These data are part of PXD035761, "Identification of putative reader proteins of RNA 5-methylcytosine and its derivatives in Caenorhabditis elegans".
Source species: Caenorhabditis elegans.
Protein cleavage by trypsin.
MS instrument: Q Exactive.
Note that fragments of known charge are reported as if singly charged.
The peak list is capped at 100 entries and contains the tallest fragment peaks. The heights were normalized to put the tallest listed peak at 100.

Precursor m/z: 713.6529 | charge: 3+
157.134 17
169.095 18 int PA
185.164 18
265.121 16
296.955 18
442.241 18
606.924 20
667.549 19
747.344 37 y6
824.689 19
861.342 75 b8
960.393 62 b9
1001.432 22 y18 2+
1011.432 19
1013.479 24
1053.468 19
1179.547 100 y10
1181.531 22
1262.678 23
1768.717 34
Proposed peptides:
#1 HGDSSTEFVPATYSPC(cam)EVR: about even
Precursor neutral mass: 2137.937 Da